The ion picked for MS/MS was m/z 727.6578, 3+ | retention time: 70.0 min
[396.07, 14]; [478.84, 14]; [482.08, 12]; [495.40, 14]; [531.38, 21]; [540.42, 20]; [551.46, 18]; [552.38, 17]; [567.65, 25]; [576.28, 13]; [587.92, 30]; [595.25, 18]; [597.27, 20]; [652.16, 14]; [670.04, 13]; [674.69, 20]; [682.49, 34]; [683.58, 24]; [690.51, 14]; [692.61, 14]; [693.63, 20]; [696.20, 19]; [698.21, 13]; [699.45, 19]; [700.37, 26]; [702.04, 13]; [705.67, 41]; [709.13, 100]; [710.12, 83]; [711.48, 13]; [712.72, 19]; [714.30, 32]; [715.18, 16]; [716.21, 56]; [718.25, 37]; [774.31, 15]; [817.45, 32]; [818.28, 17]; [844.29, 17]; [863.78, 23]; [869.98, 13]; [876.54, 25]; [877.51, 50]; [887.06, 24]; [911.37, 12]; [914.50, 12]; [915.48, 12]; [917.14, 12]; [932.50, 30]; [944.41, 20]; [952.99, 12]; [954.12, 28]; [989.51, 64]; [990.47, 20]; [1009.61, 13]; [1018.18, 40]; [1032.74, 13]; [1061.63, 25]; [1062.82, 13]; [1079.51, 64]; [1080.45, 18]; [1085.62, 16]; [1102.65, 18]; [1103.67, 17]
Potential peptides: {"FENPDGSEIIFDTDYYGAK": "probable"}
Mods: none; Intensity explained: 32%; Bond coverage: 9 of 18; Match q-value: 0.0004; Species: Butyrivibrio fibrisolvens; Measured neutral mass: 2179.952 Da
Labelled peaks: 716.21 = y(6), 817.45 = y(7), 932.50 = y(8), 1079.51 = y(9), 540.42 = y(9)^2, 718.25 = y(12)^2, 952.99 = y(17)^2, 989.51 = b(9), 495.40 = b(9)^2, 1102.65 = b(10), 954.12 = b(16)^2, 1018.18 = b(18)^2, 914.50 = y(8)-18, 915.48 = y(8)-17, 818.28 = y(7) isotope, 990.47 = b(9) isotope, 1080.45 = y(9) isotope

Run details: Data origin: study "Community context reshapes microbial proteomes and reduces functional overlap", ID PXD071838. The digestion used trypsin. The method of fragmentation was CID. Fragment tolerance: 0.5 m/z.